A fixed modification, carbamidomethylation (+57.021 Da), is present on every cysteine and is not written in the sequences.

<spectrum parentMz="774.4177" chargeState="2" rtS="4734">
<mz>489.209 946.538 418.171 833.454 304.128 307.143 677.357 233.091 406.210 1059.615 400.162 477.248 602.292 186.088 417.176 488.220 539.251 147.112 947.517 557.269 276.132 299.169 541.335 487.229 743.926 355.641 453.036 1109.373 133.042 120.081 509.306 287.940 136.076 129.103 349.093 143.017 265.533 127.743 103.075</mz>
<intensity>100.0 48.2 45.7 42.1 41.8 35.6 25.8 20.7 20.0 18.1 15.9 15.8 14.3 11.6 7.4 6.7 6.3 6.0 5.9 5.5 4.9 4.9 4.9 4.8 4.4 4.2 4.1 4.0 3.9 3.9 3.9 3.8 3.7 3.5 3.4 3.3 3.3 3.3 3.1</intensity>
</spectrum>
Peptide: [+27.9949]-FGANAILGVSLAVCK
Reliability: probable
Theoretical neutral mass: 1546.8177 Da | Mass error: +2.0 ppm | Intensity explained: 85% | Bond coverage: 11 of 14 | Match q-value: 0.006 | Measured neutral mass: 1546.821 Da | Order not shown by the fragments: F1-G2, G8-V9, S10-L11
Assigned peaks:
489.21	b5+
946.54	y9+
418.17	b4+
833.45	y8+
304.13	b3+
307.14	y2+
677.36	y6+
233.09	b2+
406.21	y3+
1059.62	y10+
400.16	b4-H2O+
477.25	y4+
602.29	b6+
186.09	internal AN
147.11	y1+
276.13	a3+
299.17	internal NAI
133.04	immonium C(cam)
120.08	immonium F
129.10	y1-H2O+

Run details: The analysed material came from Homo sapiens. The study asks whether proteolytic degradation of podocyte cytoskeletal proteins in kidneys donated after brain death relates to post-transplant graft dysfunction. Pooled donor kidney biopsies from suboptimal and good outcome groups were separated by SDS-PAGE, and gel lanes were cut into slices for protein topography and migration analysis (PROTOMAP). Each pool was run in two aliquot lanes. Experimental condition: run type: fraction series; material: kidney cortex biopsy, pooled; fraction: gel slice 14. Digestion of the proteins employed trypsin. Mass spectrometer used: Q Exactive HF.